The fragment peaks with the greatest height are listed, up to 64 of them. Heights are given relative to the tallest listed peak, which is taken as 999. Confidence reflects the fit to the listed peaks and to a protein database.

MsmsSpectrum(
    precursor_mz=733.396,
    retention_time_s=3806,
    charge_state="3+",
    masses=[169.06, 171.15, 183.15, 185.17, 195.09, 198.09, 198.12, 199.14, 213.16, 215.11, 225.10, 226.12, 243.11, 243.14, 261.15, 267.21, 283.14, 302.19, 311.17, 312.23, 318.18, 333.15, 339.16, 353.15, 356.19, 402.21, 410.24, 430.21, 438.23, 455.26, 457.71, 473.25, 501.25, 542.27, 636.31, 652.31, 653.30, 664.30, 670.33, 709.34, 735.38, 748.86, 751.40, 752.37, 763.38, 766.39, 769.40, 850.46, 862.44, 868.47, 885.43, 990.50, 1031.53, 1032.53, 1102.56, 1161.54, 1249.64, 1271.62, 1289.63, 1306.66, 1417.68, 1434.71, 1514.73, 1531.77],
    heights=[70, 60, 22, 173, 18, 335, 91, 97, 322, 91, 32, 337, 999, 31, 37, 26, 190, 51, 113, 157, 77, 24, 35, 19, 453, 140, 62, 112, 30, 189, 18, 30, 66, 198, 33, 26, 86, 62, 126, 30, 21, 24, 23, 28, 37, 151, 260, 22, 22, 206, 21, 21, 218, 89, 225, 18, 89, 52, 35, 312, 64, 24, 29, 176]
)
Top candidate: (+57.02)-GQLVVIPQGFAYVVQSHGNK
Probability correct: 75%
Alternative assignments: -
Neutral mass: 2197.166 Da
Assigned peaks:
- b(2)+, 243.11
- b(3)+, 356.19
- int(PQ), 226.12
- int(LV), 213.16
- y(12)+, 1306.66
- y(7)+, 769.40
- y(10)+, 1102.56
- y(9)+, 1031.53
- y(8)+, 868.47
- y(5)+, 542.27
- int(PQG), 283.14
- b(4)+, 455.26
- y(14)+, 1531.77
- int(LV-CO), 185.17
- int(LVV), 312.23
- y(14)++, 766.39
- y(6)+, 670.33
- int(PQGF), 430.21
- int(VV), 199.14
- a(2)+, 215.11
- int(PQ-CO), 198.12
- y(11)+, 1249.64
- y(6)-NH3+, 653.30
- y(3)+, 318.18
- int(PQGFA), 501.25
- y(13)-NH3+, 1417.68
- int(PQGFAY), 664.30
- int(VV-CO), 171.15
- y(2)+, 261.15
- y(12)-NH3+, 1289.63
- b(3)-NH3+, 339.16
- b(2)-H2O+, 225.10
- y(13)-NH3++, 709.34
- b(4)-NH3+, 438.23
- y(14)-NH3+, 1514.73
- y(7)-NH3+, 752.37
- y(6)-H2O+, 652.31
- y(13)+, 1434.71
- int(QGF), 333.15
- y(7)-H2O+, 751.40
- y(8)-H2O+, 850.46
- int(QSH), 353.15

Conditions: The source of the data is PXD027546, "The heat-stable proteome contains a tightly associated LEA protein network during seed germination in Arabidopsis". Sample species: Arabidopsis thaliana. Sample conditions: strain: Col-0; genotype: wild type; extract: heat-stable protein fraction. Digestion of the proteins employed trypsin. Setup: Q Exactive HF, HCD.